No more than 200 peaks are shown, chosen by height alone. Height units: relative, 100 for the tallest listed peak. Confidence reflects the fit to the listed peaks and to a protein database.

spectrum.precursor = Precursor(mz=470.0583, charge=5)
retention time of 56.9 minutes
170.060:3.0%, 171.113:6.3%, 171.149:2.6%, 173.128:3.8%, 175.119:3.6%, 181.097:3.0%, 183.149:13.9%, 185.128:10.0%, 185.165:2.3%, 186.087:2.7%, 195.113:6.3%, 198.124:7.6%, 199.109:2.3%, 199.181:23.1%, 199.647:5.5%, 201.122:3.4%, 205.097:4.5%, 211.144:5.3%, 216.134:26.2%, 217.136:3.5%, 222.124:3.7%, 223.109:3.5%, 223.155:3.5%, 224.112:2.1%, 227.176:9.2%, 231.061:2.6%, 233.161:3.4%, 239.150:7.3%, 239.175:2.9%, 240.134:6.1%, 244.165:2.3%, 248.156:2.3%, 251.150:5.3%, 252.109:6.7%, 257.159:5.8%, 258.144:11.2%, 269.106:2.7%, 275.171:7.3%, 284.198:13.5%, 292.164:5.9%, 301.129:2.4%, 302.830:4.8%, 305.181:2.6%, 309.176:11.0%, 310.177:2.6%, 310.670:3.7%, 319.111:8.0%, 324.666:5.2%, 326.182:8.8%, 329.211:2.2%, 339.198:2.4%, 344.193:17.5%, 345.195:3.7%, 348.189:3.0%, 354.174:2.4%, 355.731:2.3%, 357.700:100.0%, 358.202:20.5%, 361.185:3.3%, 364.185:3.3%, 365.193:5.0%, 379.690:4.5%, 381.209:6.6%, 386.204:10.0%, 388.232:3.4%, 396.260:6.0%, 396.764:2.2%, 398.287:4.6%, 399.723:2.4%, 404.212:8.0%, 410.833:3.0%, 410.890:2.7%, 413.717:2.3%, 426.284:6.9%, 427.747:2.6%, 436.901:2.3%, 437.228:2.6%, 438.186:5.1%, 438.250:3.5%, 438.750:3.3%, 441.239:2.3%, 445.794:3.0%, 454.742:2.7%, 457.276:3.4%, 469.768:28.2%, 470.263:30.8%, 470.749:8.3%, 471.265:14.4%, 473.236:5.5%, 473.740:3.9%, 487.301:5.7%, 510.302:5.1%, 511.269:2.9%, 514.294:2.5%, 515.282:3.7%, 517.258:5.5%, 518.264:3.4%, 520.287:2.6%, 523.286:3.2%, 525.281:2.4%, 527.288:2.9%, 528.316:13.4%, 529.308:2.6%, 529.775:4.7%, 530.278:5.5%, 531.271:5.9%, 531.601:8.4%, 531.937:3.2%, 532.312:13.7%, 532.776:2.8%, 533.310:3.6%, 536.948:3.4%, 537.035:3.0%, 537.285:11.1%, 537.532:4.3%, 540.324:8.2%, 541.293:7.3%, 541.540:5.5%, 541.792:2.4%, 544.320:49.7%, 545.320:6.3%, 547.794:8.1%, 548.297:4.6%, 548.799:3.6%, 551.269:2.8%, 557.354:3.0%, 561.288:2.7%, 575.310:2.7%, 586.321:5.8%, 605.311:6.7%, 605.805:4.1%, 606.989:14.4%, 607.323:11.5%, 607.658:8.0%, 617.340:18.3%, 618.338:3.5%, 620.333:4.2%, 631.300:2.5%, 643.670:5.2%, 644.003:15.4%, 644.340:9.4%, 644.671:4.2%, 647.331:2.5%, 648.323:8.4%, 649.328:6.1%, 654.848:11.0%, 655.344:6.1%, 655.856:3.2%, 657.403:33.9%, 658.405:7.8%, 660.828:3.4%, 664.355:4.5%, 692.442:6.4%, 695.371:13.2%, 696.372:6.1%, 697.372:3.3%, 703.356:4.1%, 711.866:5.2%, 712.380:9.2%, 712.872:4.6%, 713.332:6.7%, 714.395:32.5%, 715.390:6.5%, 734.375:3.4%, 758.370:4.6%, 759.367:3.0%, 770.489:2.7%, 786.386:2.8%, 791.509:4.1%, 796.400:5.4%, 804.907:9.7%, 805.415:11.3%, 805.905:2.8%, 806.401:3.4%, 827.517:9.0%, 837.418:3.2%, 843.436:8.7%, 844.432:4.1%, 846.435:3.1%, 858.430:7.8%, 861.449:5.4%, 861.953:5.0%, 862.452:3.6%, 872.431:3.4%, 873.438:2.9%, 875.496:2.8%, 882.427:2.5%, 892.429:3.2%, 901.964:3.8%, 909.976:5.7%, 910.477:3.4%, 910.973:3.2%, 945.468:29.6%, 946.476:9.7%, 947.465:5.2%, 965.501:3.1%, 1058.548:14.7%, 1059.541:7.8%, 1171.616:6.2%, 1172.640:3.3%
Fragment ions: y2 +QK 275.17 | y3 +E 404.21 | y4 +K 532.31 | y5 +Y 695.37 | y5 2+ 348.19 | y6 +Y 858.43 | y7 +S 945.47 | y7 2+ 473.24 | y8 +L 1058.55 | y8 2+ 529.78 | y9 +L 1171.62 | y9 2+ 586.32 | y10 2+ +H 654.85 | y10 3+ 436.90 | y11 2+ +N 711.87 | y12 2+ +W 804.91 | y12 3+ 536.95 | y13 2+ +L 861.45 | y14 2+ +P 909.98 | y14 3+ 606.99 | b2 +AL 185.13 | b5 +SKQ 528.32 | y2-H2O 257.16 | y2-NH3 258.14 | y3-H2O 386.20 | y4-H2O 514.29 | y4-NH3 515.28 | y11-NH3 2+ 703.36 | y12-NH3 2+ 796.40 | y15-NH3 2+ 965.50 | b5-H2O 510.30 | b9-NH3 2+ 511.27 | a3 244.17 | int. SKQ-H2O 326.18 | int. SKQ 344.19 | int. LSY 364.19 | int. NHL 365.19 | int. WNH 438.19 | int. LSKQ 457.28 | int. QPLW 525.28 | int. LWNH 551.27 | int. PLWNH 648.32 | int. SKQ 13C 345.20 | y7 2+ 13C 473.74 | y8 2+ 13C 530.28 | y4 13C 533.31 | y14 3+ 13C 607.32 | y14 3+ 13C2 607.66 | int. PLWNH 13C 649.33 | y10 2+ 13C 655.34 | y5 13C 696.37 | y5 13C2 697.37 | y12 2+ 13C 805.42 | y13 2+ 13C 861.95 | y13 2+ 13C2 862.45 | y14 2+ 13C 910.48 | y14 2+ 13C2 910.97 | y7 13C 946.48
Proposed peptide: ALSKQPLWNHLLSYYKEQK, 99%
Error: +0.8 ppm
Bonds covered: 14 of 18
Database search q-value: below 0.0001
Protein: Regulator of nonsense transcripts 1 (Upf1, Q9EPU0)
Protein's organism: Mus musculus
Probably mixed in: LGIIGVVNR, 2+, precursor 470.80. Ions: b2 171.11 | y1 175.12 | b3 284.20 | y3 388.23 | y4 487.30 | y5 544.32 | y6 657.40 | y7 770.49

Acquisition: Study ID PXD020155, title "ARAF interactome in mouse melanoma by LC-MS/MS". Sample organism: Mus musculus. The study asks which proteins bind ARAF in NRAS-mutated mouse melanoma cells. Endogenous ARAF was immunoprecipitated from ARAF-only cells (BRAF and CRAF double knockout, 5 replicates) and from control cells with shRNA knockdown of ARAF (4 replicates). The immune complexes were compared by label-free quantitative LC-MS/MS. Recorded for this sample: strain: NRAS-mutated mouse melanoma cells; material: cultured melanoma cells; medium: HAM F-12 with 10% fetal bovine serum; extract: anti-ARAF immunoprecipitation, on-bead tryptic digest. Protease used: trypsin. Note that the data were acquired on Q Exactive HF-X with HCD fragmentation.